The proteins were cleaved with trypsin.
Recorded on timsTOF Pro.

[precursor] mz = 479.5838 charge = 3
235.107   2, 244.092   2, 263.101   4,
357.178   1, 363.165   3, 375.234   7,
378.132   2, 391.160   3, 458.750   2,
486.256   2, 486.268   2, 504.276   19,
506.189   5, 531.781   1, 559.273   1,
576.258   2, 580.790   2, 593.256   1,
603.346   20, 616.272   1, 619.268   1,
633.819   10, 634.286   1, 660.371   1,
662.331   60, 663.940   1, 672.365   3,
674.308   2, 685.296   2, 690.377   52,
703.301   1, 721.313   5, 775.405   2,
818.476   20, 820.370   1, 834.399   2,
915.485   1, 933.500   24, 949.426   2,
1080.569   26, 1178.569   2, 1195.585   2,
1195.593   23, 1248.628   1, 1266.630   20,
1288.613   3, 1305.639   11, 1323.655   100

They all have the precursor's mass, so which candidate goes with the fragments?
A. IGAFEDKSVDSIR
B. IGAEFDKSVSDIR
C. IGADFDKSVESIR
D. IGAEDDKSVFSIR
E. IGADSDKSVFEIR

Answer: C
In terms of matched b and y ions, the counts are 6 for A, 5 for B, 15 for C, 6 for D and 7 for E.

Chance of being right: 0.99
Annotation: 375.23: y3; 504.28: y4; 603.35: y5; 690.38: y6; 818.48: y7; 933.50: y8; 1080.57: y9; 1195.59: y10; 1266.63: y11; 633.82: y11^2; 1323.66: y12; 662.33: y12^2; 357.18: b4; 619.27: b6; 834.40: b8; 486.27: y4-H2O; 672.37: y6-H2O; 915.49: y8-H2O; 531.78: y9-H2O^2; 1178.57: y10-NH3; 1248.63: y11-H2O; 1305.64: y12-H2O; 235.11: internal DF-CO; 244.09: internal GAD; 263.10: internal DF; 378.13: internal DFD; 391.16: internal GADF